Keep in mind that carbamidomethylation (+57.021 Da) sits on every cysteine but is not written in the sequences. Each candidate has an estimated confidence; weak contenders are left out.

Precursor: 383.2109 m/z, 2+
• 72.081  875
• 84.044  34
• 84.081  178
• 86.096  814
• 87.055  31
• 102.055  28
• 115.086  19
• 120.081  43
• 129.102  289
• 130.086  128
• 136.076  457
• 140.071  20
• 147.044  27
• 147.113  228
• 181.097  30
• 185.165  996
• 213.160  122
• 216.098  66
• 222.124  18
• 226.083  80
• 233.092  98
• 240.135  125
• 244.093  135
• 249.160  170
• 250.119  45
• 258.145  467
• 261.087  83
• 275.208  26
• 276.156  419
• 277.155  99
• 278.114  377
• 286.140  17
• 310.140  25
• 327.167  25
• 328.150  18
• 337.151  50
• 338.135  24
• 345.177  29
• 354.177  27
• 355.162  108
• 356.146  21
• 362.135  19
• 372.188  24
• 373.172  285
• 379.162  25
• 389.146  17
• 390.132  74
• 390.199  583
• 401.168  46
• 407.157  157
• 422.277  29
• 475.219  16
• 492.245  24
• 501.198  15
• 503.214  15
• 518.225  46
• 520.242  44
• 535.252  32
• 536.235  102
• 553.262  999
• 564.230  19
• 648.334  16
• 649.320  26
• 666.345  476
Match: IVYGGEK [55%]; alternatively VIYGGEK [25%]
Two adjacent residues could be the other way round.
Fragment ions, taking the likeliest candidate: {"72.08": "immonium V", "84.04": "immonium E-H2O", "84.08": "immonium K-NH3", "86.10": "immonium L/I", "102.06": "immonium E", "129.10": "y1-H2O+", "130.09": "y1-NH3+", "136.08": "immonium Y", "147.11": "y1+", "185.17": "a2+", "213.16": "b2+", "226.08": "int GGE-H2O", "244.09": "int GGE", "258.15": "y2-H2O+", "276.16": "y2+", "278.11": "int YGG", "372.19": "y4-H2O+", "373.17": "y4-NH3+", "390.20": "y4+", "407.16": "int YGGE", "535.25": "y5-H2O+", "536.24": "y5-NH3+", "553.26": "y5+"}

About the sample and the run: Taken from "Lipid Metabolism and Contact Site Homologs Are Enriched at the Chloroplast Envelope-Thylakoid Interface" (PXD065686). organism=Lathyrus oleraceus. Sample details: material: chloroplast membrane fraction; extract: sucrose gradient membrane fraction, in-gel tryptic digest. Proteins were proteolysed with trypsin. The measurements were made on Orbitrap Eclipse.